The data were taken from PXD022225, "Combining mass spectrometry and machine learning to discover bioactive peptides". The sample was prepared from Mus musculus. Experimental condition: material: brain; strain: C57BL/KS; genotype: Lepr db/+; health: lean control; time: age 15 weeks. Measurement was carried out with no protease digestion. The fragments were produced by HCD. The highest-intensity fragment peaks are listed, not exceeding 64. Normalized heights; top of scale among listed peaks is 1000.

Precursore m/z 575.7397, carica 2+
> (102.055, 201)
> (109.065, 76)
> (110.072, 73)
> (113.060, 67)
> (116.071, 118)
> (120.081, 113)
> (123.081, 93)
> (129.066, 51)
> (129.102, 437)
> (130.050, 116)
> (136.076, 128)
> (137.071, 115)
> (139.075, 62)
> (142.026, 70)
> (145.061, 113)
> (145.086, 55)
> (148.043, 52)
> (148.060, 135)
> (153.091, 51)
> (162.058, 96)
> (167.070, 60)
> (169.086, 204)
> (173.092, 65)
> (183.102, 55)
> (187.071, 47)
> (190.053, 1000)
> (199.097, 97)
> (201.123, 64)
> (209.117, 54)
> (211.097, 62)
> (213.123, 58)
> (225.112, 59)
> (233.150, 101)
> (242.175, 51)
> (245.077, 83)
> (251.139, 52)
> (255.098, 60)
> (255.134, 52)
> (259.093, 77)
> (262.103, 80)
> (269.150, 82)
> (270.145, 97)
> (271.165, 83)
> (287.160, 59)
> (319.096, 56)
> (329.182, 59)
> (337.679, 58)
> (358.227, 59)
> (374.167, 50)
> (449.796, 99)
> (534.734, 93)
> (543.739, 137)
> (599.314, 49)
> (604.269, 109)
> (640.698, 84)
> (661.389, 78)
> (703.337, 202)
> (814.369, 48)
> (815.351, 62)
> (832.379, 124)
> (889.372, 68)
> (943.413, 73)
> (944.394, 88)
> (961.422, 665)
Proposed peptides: {"(ac)-M(ox)EEVRGENE": "near certain"}
Mods: acetylation on the N-terminus and oxidation on M1
Matched intensity: 49%
Precursor neutral mass: 1149.465 Da
Marked peaks:
- E immonium, 102.06
- y(1)-18, 130.05
- y(1), 148.06
- a(1), 162.06
- int(GE), 187.07
- b(1), 190.05
- y(2)-17, 245.08
- b(2)-64, 255.10
- int(EE), 259.09
- y(2), 262.10
- b(2), 319.10
- precursor-64^2+, 543.74
- y(5), 604.27
- y(6), 703.34
- y(7)-18, 814.37
- y(7)-17, 815.35
- y(7), 832.38
- b(7), 889.37
- y(8)-18, 943.41
- y(8)-17, 944.39
- y(8), 961.42